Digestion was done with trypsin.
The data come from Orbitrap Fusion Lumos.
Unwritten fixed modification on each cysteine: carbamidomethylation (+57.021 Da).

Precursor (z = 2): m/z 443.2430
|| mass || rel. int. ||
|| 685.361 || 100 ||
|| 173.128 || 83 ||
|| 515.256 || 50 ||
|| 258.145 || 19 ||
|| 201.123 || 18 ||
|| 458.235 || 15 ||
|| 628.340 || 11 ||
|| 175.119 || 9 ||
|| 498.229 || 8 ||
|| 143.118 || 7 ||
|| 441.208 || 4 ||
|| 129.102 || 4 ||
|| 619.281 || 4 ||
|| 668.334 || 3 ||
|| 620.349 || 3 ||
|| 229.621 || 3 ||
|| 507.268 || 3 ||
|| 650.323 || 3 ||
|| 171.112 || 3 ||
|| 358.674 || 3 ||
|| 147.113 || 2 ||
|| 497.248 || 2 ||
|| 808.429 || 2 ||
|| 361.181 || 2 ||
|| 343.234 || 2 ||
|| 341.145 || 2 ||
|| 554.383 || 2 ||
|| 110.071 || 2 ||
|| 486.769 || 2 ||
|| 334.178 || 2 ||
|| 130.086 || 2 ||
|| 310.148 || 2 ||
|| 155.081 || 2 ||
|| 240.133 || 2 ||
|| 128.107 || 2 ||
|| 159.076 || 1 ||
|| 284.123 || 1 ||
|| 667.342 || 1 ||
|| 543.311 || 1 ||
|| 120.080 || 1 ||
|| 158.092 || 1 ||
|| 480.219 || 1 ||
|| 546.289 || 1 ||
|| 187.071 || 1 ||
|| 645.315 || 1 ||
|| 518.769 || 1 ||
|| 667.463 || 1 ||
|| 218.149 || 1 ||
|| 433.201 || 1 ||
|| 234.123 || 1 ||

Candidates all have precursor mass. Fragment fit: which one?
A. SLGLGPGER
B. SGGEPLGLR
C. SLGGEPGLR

The answer is A. Matched b and y fragment ions: 9 for A, 1 for B and 5 for C.

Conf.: 0.99
Peaks accounted for: 143.118: int LG-CO, 155.081: int GP, 158.092: y1-NH3, 159.076: int GE-CO, 171.112: int LG, 173.128: a2, 175.119: y1, 187.071: int GE, 201.123: b2, 229.621: y4^2, 240.133: b3-H2O, 258.145: b3, 284.123: int PGE, 334.178: y7-H2O^2, 341.145: int GPGE, 361.181: y3, 441.208: y4-NH3, 458.235: y4, 497.248: y5-H2O, 498.229: y5-NH3, 515.256: y5, 628.340: y6, 668.334: y7-NH3, 685.361: y7